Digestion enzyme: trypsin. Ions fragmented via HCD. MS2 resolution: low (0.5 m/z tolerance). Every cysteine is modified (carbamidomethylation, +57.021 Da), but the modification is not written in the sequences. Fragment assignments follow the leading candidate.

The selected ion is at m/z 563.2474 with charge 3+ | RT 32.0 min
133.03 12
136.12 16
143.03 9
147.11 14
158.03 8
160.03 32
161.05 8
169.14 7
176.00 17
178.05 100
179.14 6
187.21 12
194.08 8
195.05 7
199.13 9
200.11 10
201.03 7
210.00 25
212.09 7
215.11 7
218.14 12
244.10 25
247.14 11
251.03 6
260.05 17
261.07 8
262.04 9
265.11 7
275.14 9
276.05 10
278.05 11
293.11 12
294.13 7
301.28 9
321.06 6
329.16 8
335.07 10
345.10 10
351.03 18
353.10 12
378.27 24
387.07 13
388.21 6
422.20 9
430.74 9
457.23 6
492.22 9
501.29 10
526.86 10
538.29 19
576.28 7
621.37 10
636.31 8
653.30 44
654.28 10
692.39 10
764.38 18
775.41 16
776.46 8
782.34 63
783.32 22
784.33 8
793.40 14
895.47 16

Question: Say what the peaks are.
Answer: 782.34 (y6+) | 653.30 (y5+) | 378.27 (y3+) | 783.32 (y6+ isotope) | 538.29 (y4+) | 775.41 (b7-H2O+) | 895.47 (y7+) | 136.12 (Imm-Y) | 793.40 (b7+) | 147.11 (y1+) | 218.14 (y2+) | 654.28 (y5+ isotope) | 621.37 (b5+) | 200.11 (b2+ or y2-H2O+) | 692.39 (b6+) | 301.28 (a3+) | 492.22 (b4+) | 776.46 (b7-H2O+ isotope) | 329.16 (b3+) | 636.31 (y5-NH3+)

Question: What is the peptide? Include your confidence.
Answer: AKEYEATLEDCCAK 0.99